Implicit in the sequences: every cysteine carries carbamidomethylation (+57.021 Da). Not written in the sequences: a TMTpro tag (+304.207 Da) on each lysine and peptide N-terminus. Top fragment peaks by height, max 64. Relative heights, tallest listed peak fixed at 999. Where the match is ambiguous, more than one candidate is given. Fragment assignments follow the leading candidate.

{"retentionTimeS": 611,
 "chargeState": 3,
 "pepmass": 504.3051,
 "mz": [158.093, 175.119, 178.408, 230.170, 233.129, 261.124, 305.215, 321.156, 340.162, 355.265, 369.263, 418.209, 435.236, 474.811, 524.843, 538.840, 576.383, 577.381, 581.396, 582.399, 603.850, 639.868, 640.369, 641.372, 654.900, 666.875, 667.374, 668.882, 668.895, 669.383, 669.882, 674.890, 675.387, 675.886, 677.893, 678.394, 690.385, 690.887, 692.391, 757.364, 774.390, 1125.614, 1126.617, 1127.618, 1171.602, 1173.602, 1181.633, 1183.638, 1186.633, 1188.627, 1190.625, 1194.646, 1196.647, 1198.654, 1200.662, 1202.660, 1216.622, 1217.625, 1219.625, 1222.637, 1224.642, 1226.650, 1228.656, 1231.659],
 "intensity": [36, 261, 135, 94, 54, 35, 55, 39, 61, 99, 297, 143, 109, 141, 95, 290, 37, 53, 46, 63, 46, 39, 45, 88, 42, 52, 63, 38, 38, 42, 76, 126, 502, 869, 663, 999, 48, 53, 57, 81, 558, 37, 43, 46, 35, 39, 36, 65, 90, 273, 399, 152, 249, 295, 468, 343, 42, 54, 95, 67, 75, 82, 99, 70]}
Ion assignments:
175.119 → y1
435.236 → y3
774.390 → y6
369.263 → b1 2+
474.811 → b3 2+
538.840 → b4 2+
668.895 → b6 2+
158.093 → y1-NH3
321.156 → y2-NH3
418.209 → y3-NH3
757.364 → y6-NH3
340.162 → internal-PNQ
305.215 → intact tag
Putative peptide: KPNQPYR
Certainty: fairly confident
PTMs: only the fixed ones | Precursor mass error: +1.4 ppm | Bond coverage: 4 of 6 | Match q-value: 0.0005 | Species: Homo sapiens

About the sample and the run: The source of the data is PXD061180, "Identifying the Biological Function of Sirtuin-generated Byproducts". Source organism: Homo sapiens. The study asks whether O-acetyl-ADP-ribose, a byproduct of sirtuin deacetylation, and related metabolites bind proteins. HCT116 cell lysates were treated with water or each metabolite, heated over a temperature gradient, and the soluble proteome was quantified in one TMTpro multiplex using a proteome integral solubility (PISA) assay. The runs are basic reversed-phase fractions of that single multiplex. The protease used was trypsin. Measured on Orbitrap Fusion Lumos (HCD).